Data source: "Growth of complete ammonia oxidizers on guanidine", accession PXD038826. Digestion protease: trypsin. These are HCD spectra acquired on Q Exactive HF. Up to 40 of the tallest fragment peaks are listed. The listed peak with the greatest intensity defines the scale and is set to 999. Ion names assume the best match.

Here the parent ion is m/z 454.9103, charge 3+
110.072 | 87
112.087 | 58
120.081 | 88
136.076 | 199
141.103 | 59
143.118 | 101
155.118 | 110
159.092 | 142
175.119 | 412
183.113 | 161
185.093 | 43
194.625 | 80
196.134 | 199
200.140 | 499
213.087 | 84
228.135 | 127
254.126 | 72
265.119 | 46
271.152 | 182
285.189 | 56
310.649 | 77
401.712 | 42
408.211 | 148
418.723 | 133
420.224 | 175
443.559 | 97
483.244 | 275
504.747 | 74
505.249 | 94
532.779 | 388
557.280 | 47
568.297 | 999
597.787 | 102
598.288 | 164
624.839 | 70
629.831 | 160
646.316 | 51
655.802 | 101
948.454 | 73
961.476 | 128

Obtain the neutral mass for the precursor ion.
First m/z − 1.00728, then × 3: 1361.709 Da.

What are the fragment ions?
immonium R-NH3 = 112.087 | immonium Y = 136.076 | y1 = 175.119 | a2 = 200.140 | b2 = 228.135 | y6++ = 401.712 | y7++ = 483.244 | y8++ = 532.779 | y9++ = 568.297 | y10++ = 624.839 | y5 = 646.316 | y7-NH3 = 948.454

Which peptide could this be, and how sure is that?
  NLAVYREQVDR | 99%

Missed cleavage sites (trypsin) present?
1, located after R6.

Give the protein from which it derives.
Putative Manganese transport system, periplasmic binding component (NITINOP_1190, A0A0S4KQ90), residues 179 to 189.